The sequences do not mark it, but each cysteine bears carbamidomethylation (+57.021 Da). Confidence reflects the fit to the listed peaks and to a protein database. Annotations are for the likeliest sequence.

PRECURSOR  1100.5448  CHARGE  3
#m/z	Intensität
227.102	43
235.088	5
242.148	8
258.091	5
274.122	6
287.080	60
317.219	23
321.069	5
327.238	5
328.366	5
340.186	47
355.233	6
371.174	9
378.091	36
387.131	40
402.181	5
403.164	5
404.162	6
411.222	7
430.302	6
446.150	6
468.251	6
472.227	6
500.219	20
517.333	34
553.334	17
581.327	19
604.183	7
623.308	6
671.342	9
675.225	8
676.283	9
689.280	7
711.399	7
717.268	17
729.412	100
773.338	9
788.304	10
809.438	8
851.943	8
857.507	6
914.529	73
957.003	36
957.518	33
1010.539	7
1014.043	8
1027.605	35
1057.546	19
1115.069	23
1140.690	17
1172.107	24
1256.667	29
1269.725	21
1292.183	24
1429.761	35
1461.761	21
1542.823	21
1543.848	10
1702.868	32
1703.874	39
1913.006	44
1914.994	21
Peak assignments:
| m/z | ion |
|---|---|
| 317.219 | y3+ |
| 430.302 | y4+ |
| 517.333 | y5+ |
| 729.412 | y7+ |
| 857.507 | y8+ |
| 914.529 | y9+ |
| 1027.605 | y10+ |
| 1140.690 | y11+ |
| 1269.725 | y12+ |
| 1429.761 | y13+ |
| 1702.868 | y15+ |
| 851.943 | y15++ |
| 1913.006 | y17+ |
| 957.003 | y17++ |
| 1014.043 | y18++ |
| 1057.546 | y19++ |
| 1115.069 | y20++ |
| 1256.667 | y23++ |
| 1292.183 | y24++ |
| 1461.761 | y27++ |
| 378.091 | b3+ |
| 604.183 | b5+ |
| 717.268 | b6+ |
| 788.304 | b7+ |
| 711.399 | y7-H2O+ |
| 227.102 | PE internal |
| 242.148 | LAG internal |
| 258.091 | CP internal |
| 274.122 | IC internal |
| 321.069 | CC internal |
| 340.186 | PEL internal |
| 355.233 | LAGL internal |
| 371.174 | PIC internal |
| 387.131 | CPE internal |
| 403.164 | LCE internal |
| 411.222 | PELA internal |
| 500.219 | CPEL internal |
| 581.327 | PELAGL internal |
| 1703.874 | y15+ iso1 |
Call: GCCPELAGLIDSNPICLCELLGKPDSIGIK [99%]
Mods: only the fixed ones | Bond coverage: 19 of 29 | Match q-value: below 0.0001 | From protein: Bifunctional inhibitor/plant lipid transfer protein/seed storage helical domain-containing protein (LOC100306166, C6SY96) | Measured neutral mass: 3298.613 Da | Order taken from the database: G1-C3, P4-E5, G8-I10, P14-I15, C16-L17, P24-D25, G28-K30

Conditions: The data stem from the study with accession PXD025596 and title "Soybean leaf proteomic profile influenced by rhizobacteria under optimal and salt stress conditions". The sample was obtained from Glycine max. Sample details: material: leaf; setting: growth chamber, vermiculite; time: 28 days after planting. The protein sample was treated with trypsin for digestion. Acquisition was done on Q Exactive HF.